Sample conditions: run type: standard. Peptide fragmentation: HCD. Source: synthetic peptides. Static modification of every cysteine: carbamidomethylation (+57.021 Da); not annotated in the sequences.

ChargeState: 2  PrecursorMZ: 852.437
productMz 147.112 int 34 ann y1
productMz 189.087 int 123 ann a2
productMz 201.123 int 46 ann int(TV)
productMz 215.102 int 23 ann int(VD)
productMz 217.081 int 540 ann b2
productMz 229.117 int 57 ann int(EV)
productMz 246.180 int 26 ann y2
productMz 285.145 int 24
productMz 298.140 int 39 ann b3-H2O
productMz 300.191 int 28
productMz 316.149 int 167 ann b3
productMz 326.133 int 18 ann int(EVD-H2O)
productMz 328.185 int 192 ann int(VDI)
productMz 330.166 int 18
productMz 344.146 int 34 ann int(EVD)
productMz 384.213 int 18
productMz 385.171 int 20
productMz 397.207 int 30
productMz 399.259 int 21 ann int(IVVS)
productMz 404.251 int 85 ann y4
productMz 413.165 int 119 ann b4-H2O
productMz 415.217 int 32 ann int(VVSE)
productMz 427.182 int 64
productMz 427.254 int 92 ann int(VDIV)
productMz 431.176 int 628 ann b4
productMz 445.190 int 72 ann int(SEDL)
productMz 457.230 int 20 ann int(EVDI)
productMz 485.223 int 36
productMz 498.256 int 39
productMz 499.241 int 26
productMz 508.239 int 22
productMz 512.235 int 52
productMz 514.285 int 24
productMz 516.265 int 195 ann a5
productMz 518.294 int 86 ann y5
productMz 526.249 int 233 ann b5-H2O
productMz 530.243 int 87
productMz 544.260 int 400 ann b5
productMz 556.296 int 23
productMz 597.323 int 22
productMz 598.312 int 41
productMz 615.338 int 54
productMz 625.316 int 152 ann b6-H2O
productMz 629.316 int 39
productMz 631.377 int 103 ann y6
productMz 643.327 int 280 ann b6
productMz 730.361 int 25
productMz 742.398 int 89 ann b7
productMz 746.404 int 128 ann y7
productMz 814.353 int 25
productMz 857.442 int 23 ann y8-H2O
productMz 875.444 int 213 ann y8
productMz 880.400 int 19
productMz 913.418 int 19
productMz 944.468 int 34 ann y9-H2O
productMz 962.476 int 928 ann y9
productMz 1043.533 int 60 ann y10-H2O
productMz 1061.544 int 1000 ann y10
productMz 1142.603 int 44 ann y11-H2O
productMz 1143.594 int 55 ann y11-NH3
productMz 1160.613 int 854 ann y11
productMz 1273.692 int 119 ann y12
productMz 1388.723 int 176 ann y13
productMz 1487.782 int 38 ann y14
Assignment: SEVDIVVSEDLNGTVK
Probability correct: 99%
Modified residues: none
Formula: C72H122N18O29
Matched intensity: 91%
Cleavages seen: 13 of 15
Residues the ladder does not order: S1-E2, G13-T14